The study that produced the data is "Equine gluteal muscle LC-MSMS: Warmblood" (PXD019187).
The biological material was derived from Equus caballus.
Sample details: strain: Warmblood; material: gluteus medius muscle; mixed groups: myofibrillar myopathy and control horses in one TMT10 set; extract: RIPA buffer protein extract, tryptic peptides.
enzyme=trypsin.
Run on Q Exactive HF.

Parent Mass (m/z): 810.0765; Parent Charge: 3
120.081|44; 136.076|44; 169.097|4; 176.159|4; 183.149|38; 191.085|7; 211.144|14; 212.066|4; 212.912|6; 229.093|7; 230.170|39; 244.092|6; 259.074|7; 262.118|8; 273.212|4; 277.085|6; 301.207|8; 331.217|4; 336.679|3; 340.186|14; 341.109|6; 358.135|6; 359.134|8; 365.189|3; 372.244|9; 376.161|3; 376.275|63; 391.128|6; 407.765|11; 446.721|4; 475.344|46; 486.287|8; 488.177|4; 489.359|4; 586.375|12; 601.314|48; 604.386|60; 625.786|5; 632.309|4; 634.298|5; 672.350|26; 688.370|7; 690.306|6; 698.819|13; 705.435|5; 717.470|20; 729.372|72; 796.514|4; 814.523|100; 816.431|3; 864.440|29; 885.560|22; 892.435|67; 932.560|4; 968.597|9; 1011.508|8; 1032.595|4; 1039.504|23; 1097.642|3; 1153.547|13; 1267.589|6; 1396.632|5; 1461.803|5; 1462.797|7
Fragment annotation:
ion	m/z
y1	376.275
y2	475.344
y3	604.386
y4	717.470
y5	814.523
y5²⁺	407.765
y6	885.560
y7	1032.595
b1	301.207
b2	372.244
b3	486.287
b4	601.314
b5	672.350
b6	729.372
b7	892.435
b8	1039.504
b9	1153.547
b10	1267.589
b11	1396.632
y3-H2O	586.375
y5-H2O	796.514
y7-CH4SO	968.597
y8-CH4SO	1097.642
a1	273.212
a7	864.440
a8	1011.508
int. AP	169.097
int. PI-CO	183.149
int. PI	211.144
int. NN	229.093
int. NE	244.092
int. EM[Oxidation]-H2O	259.074
int. FN	262.118
int. EM[Oxidation]	277.085
int. PIE	340.186
int. NNE	358.135
int. FNN	376.161
int. NEM[Oxidation]	391.128
F immonium	120.081
Y immonium	136.076
whole tag	230.170
Peptide call: [TMT6plex]-AANDAGYFNNEM[Oxidation]APIEVK[TMT6plex]
P(correct): 99%
Lower-ranked matches: none
Chemical formula: C101[13C]8H168N24[15N]2O34S | Calculated monoisotopic mass: 2427.2146 Da | Precursor error: -2.9 ppm | Bond coverage: 17 of 17 | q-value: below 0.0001 | Protein: Mitochondrial 3-ketoacyl-CoA thiolase-like protein (ACAA2, K9K2H8) | Residues: 192-209 | Observed mass: 2427.208 Da
Apparently also in the isolation window: [TMT6plex]-TLEDQVSELK[TMT6plex] [z=2] - y2 489.359, b4 688.370, y4 705.435, b5 816.431, y6 932.560